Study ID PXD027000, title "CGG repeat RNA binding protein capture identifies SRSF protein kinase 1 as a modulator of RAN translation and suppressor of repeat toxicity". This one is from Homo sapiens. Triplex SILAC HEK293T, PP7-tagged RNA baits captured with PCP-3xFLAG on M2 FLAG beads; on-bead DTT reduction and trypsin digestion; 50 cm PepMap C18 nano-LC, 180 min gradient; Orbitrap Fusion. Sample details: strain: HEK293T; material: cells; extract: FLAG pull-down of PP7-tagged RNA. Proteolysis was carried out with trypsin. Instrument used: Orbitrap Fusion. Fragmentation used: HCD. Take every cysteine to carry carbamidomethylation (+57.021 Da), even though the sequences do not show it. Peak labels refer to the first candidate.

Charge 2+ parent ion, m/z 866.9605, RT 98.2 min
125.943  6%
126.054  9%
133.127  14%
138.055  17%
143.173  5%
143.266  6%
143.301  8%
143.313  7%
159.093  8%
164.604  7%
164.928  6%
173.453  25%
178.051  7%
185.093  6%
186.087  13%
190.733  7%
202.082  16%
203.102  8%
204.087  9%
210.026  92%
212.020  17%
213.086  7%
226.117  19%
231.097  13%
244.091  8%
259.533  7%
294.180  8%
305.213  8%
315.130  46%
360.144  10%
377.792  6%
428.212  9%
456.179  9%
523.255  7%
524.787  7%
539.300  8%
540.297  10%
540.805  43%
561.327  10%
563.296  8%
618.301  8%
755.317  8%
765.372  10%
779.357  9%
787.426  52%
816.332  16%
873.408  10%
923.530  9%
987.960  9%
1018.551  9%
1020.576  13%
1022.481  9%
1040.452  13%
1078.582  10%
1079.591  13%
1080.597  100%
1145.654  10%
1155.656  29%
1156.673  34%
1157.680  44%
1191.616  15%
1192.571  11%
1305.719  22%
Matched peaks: y11+ = 1080.597 | y8+ = 787.426 | b3+ = 315.130 | y11++ = 540.805 | y13+ = 1305.719 | y12-NH3+ = 1191.616 | y1-H2O+ = 133.127 | b2+ = 186.087 | y6+ = 561.327 | b4+ = 428.212 | int(PPV) = 294.180
Top candidate: ANELPQPPVPEPANAGK(+4.03)
Certainty: moderate, 80%
Not ruled out: n/a
Observed mass: 1731.906 Da